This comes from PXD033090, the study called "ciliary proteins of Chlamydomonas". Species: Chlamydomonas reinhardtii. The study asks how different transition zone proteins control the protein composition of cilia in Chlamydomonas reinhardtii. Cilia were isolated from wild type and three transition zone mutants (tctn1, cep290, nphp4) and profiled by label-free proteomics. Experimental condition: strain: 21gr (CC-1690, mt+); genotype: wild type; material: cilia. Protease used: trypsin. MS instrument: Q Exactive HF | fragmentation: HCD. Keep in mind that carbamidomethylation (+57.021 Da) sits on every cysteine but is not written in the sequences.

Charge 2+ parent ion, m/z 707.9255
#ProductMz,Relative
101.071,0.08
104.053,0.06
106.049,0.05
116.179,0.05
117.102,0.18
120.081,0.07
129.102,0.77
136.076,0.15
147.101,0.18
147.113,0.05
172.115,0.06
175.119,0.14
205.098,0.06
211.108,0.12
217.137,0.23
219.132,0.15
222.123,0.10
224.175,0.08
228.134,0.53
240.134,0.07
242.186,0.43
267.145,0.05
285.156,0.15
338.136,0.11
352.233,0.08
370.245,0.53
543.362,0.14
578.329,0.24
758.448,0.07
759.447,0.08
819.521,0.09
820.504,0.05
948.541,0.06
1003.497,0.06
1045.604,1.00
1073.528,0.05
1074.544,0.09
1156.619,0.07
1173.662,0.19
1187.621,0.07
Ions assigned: y1 = 175.119, y5 = 543.362, y9 = 1045.604, y10 = 1173.662, b2 = 242.186, b3 = 370.245, b2-H2O = 224.175, b3-H2O = 352.233, b5-H2O = 578.329, Imm-Q = 101.071, Imm-Y = 136.076
Sequence: LKQPELYGLVVR (99%)
Chemical formula: C66H111N17O17 | Theoretical neutral mass: 1413.8344 Da | Share of listed intensity explained: 45% | Cleavages seen: 4 of 11 | Organism: Chlamydomonas reinhardtii | Order taken from the database: L1-K2, P4-Y7, G8-V11